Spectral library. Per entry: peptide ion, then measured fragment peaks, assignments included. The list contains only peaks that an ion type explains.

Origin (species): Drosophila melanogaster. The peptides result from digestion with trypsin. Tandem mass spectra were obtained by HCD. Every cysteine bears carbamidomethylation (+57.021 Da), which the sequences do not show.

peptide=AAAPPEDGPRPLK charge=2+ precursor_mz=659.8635
115.087; 8 = a(2)
125.072; 1 = b(2)-18
129.103; 6 = y(1)-18
130.087; 3 = y(1)-17
141.103; 10 = int. AP-28
143.082; 31 = b(2)
147.113; 6 = y(1)
169.098; 16 = int. AP
195.114; 3 = int. PP
196.109; 3 = b(3)-18
214.120; 14 = b(3)
240.135; 4 = int. AAP
311.173; 3 = b(4)
324.156; 2 = int. PPE
342.131; 2 = int. PED
357.251; 5 = y(3)
439.184; 13 = int. PPED
504.780; 16 = y(9)(2+)
544.301; 6 = y(10)-18(2+)
553.306; 100 = y(10)(2+)
588.826; 9 = y(11)(2+)
610.406; 2 = y(5)
652.300; 2 = b(7)
667.428; 33 = y(6)
782.454; 7 = y(7)
911.497; 5 = y(8)
990.543; 4 = y(9)-18
991.532; 2 = y(9)-17
1008.552; 54 = y(9)
1088.581; 2 = y(10)-17
1105.606; 30 = y(10)
1176.643; 4 = y(11)
Probability correct: 99%

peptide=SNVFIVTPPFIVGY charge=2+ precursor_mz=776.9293
120.081; 47 = imm(F)
129.103; 10 = int. VG-28
136.076; 27 = imm(Y)
157.098; 7 = int. VG
182.082; 31 = y(1)
201.124; 8 = int. VT
202.083; 52 = b(2)
213.160; 10 = int. IV
239.104; 32 = y(2)
245.130; 12 = int. PF
247.144; 6 = int. VF
261.161; 9 = int. FI
301.152; 61 = b(3)
338.172; 8 = y(3)
342.182; 27 = int. PPF
358.214; 9 = int. PFI
360.229; 9 = int. VFI
361.188; 6 = int. NVF
443.230; 13 = int. TPPF
448.222; 26 = b(4)
455.267; 47 = int. PPFI
457.284; 8 = int. PFIV
533.310; 9 = a(5)
544.281; 8 = b(5)-17
554.336; 31 = int. PPFIV
561.304; 22 = b(5)
611.359; 7 = int. PPFIVG
660.373; 7 = b(6)
761.420; 13 = b(7)
792.432; 100 = y(7)
893.485; 9 = y(8)
1102.590; 8 = b(10)
Probability correct: 99%

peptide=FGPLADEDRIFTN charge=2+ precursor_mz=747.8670
120.081; 71 = imm(F)
133.061; 30 = y(1)
205.098; 11 = b(2)
217.082; 10 = y(2)-17
234.109; 36 = y(2)
268.167; 31 = int. GPL
282.182; 13 = int. PLA
302.151; 31 = b(3)
339.203; 9 = int. GPLA
397.209; 10 = int. PLAD
645.821; 11 = y(11)(2+)
650.367; 15 = y(5)
765.388; 20 = y(6)
877.409; 14 = y(7)-17
894.431; 22 = y(7)
992.436; 27 = y(8)-17
1001.472; 11 = b(9)
1009.461; 74 = y(8)
1063.472; 24 = y(9)-17
1080.500; 100 = y(9)
1114.551; 15 = b(10)
1193.583; 28 = y(10)
1261.621; 11 = b(11)
Probability correct: 99%